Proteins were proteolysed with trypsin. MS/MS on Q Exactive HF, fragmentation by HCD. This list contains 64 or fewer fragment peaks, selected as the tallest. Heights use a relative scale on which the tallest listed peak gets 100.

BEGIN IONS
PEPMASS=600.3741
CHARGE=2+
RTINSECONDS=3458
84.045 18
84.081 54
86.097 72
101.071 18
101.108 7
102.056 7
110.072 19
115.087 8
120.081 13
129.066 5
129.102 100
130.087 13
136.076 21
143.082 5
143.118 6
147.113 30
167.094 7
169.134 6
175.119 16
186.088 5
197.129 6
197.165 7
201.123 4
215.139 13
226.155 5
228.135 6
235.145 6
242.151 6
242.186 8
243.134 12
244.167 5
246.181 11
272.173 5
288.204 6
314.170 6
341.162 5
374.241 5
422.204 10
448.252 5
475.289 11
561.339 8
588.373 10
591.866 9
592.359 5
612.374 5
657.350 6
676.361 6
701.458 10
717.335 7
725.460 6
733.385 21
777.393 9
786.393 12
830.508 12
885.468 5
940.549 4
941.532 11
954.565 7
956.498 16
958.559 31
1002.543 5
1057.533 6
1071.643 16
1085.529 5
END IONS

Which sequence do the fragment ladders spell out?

Converting the precursor at m/z 600.3741 (2+) to neutral mass gives 1198.734 Da.

From a start of water plus a proton (19.018), the y ions read from the C-terminal end:
y1 147.113: +128.095 = K
y2 246.181: +99.068 = V
y3 374.241: +128.060 = Q
y4 475.289: +101.048 = T
y5 588.373: +113.084 = L/I
y6 701.458: +113.085 = L/I
y7 830.508: +129.050 = E
y8 958.559: +128.051 = Q
y9 1071.643: +113.084 = L/I
From the last y ion to the whole peptide (MH+): 128.10 = K

Reading the b ions from the N-terminus, with a proton (1.007) as the start:
b2 242.186: +241.179 = a gap that may be K + L/I (this step gives no order)
b ion 612.374: +370.188 = an unassigned stretch
b ion 725.460: +113.086 = L/I
b ion 954.565: +229.105 = a gap that may be Q + T (this step gives no order)
The last b ion falls 227.17 short of MH+ minus water, which corresponds to a gap that may be K + V (this step gives no order)

The peptide assignment is KIQEILTQVK, for which the calculated mass is 1198.729 Da. The masses do not tell L from I, so that choice is not read from the ladders.

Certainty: 99%
Marked peaks:
| m/z | ion |
|---|---|
| 129.102 | y1-H2O+ |
| 86.097 | imm. L/I |
| 84.081 | imm. K-NH3 |
| 958.559 | y8+ |
| 147.113 | y1+ |
| 101.071 | imm. Q |
| 84.045 | imm. E-H2O |
| 1071.643 | y9+ |
| 130.087 | y1-NH3+ |
| 830.508 | y7+ |
| 941.532 | y8-NH3+ |
| 246.181 | y2+ |
| 475.289 | y4+ |
| 588.373 | y5+ |
| 701.458 | y6+ |
| 591.866 | p-NH3++ |
| 242.186 | b2+ |
| 101.108 | a1+ |
| 102.056 | imm. E |
| 954.565 | b8+ |
| 725.460 | b6+ |
| 374.241 | y3+ |
| 612.374 | b5+ |
| 940.549 | y8-H2O+ |